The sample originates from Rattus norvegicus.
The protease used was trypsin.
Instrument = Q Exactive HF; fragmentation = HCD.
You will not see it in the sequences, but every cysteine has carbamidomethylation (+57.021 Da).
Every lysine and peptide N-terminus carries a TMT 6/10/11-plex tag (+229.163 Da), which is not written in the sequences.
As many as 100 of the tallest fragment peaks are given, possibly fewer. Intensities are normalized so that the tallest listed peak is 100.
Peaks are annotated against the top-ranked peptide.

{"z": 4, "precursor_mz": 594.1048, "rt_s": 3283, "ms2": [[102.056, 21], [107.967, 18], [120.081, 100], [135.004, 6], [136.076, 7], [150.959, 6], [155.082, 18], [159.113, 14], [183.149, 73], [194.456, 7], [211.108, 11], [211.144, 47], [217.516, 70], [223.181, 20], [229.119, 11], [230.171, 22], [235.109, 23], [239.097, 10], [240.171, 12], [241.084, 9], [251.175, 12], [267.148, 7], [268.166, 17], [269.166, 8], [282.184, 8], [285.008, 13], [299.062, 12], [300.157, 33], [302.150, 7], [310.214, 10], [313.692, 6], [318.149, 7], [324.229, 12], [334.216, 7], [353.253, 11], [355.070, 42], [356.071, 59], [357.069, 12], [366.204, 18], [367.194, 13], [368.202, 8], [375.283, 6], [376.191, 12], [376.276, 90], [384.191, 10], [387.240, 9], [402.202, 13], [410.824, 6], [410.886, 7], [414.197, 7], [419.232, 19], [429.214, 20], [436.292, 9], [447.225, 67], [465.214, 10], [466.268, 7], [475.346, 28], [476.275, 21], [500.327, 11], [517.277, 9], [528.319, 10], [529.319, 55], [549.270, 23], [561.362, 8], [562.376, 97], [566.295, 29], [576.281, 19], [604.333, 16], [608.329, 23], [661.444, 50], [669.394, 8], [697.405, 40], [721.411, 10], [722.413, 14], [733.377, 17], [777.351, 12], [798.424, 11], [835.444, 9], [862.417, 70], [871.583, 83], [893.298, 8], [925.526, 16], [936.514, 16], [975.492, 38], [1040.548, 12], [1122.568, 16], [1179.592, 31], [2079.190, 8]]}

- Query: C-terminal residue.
  K = lysine.

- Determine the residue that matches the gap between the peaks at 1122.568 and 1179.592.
  Observed 57.024, residue mass 57.021, matched to glycine (G).

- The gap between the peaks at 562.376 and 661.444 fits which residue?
  The gap comes to 99.068. The residue that fits is valine (V), residue mass 99.068.

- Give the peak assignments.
  376.276 (y1 +K) | 475.346 (y2 +V) | 562.376 (y3 +S) | 661.444 (y4 +V) | 871.583 (y6 +PI) | 436.292 (y6(2+)) | 476.275 (b2 +VM[+15.9949]) | 604.333 (b3 +Q) | 733.377 (b4 +E) | 862.417 (b5 +E) | 1122.568 (b7 +IF) | 1179.592 (b8 +G) | 798.424 (b5-CH4SO) | 268.166 (internal GPI) | 302.150 (internal FGP) | 310.214 (internal PIV) | 324.229 (internal PIL) | 447.225 (internal EIFG) | 102.056 (imm. E) | 120.081 (imm. F) | 230.171 (tag ion)

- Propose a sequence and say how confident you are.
  VM[+15.9949]QEEIFGPILPIVSVK (99%)

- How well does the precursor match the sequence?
  The mass error is +4.5 ppm, as the calculated m/z is 594.1021.